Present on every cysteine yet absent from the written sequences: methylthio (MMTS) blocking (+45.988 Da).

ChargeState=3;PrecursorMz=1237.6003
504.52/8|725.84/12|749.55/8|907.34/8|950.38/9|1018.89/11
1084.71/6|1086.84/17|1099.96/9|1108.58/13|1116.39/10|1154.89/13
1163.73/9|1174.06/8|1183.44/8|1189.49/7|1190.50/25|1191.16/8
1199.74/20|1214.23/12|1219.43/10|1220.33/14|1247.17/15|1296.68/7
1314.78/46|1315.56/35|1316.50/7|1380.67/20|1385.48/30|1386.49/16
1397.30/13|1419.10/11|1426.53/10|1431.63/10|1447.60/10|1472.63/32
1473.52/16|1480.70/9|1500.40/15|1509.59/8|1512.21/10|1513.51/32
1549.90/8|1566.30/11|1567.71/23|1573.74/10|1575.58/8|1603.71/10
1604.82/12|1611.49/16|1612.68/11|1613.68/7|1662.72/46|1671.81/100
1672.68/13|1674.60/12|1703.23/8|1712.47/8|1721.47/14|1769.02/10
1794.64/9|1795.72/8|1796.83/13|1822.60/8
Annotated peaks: y29-18^2 or y29-17^2 (1662.72); y11 (1314.78); y13 (1472.63); y12 (1385.48); y12+i (1386.49); y13+i (1473.52); y14+i (1604.82); y15 (1674.60); b18^2 (1018.89); y20^2 (1116.39); y27^2 (1573.74); y14 (1603.71); b11 (1219.43); b32^2 (1769.02); b16 (1794.64); b21^2 (1163.73); b16+i (1795.72); y11-18 (1296.68)
First choice: AAQVPVEFETFFLSEVNQAMSAPLEEVEESINR
Match probability: 90%
Error: -0.8 ppm
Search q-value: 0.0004
Protein: Isocitrate dehydrogenase [NAD] subunit, mitochondrial (BEMITA_LOCUS2042, A0A9P0A3A9)
Organism: Bemisia tabaci
Measured neutral mass: 3709.779 Da
Order not shown by the fragments: A1-V6, E7-F11, F12-L13, S14-V16, N17-Q18, P23-N32

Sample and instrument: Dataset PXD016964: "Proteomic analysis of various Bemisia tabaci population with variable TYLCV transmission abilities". Species sampled: Bemisia tabaci. Adults ground in liquid nitrogen, TCA-acetone precipitation, urea solubilisation, DTT reduction, MMTS blocking, trypsin digestion, SPE desalting; nanoLC C18 on LTQ Orbitrap Velos, top-10 DDA, triplicate injections with blanks. The sample: material: whole adult insects; medium: cotton seedlings. Enzyme used for proteolysis: trypsin. Recorded on LTQ Orbitrap Velos. Fragments were measured at unit resolution, so match them within 0.5 m/z.